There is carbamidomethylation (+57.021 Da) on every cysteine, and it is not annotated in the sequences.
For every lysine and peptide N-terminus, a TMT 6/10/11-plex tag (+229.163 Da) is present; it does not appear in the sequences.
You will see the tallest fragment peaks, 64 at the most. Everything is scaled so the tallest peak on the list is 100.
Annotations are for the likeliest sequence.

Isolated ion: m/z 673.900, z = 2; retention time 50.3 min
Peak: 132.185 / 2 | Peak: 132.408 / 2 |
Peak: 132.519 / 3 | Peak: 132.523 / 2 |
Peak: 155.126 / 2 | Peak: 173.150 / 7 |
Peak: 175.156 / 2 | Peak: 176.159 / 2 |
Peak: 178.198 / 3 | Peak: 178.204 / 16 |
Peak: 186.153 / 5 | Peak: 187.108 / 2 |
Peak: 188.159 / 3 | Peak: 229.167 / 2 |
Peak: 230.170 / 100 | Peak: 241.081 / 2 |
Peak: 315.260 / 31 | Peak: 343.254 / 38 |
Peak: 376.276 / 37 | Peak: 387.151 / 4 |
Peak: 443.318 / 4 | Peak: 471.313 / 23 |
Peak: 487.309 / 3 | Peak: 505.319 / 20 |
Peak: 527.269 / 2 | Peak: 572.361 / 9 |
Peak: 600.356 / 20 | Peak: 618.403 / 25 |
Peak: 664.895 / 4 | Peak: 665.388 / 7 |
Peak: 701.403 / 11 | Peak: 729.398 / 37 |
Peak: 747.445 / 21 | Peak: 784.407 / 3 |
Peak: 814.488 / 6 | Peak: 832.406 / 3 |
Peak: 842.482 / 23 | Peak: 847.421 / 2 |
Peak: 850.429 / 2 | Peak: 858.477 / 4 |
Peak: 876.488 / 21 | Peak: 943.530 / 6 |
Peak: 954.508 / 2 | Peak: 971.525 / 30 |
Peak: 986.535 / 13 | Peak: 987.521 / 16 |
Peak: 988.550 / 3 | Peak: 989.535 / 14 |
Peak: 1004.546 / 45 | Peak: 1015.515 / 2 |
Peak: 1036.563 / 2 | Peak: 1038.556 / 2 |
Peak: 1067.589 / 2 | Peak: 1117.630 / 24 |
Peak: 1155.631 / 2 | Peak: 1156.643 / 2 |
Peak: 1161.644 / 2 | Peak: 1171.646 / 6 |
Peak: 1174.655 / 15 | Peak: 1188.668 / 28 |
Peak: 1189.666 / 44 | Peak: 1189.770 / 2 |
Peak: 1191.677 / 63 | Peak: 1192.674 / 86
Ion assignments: 230.170 whole tag, 315.260 a1, 343.254 b1, 376.276 y1, 387.151 int QEE, 443.318 a2, 471.313 b2, 487.309 y2-H2O, 505.319 y2, 572.361 a3, 600.356 b3, 618.403 y3, 664.895 precursor-H2O 2+, 665.388 precursor-NH3 2+, 701.403 a4, 729.398 b4, 747.445 y4, 814.488 a5, 842.482 b5, 858.477 y5-H2O, 876.488 y5, 943.530 a6, 971.525 b6, 986.535 y6-H2O, 987.521 y6-NH3, 1004.546 y6
Best hit: IQEELEK
P(correct): 75%
Runners-up: LQEELEK [25%]
The I/L forms fit the peaks equally well.
Measured neutral mass: 1345.785 Da

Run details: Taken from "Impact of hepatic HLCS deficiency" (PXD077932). Sample species: Mus musculus. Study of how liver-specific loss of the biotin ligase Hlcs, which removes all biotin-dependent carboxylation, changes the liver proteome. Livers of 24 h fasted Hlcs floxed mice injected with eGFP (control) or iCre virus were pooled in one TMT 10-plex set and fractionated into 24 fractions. The sample: run type: fraction series; material: liver; genotype: Hlcs floxed; time: 24 h fasted; tmt mix: eGFP-injected control and iCre-injected Hlcs liver knockout; fraction: 16. The digest was prepared with trypsin. The measurements used Orbitrap Fusion Lumos as the mass spectrometer and HCD for fragmentation.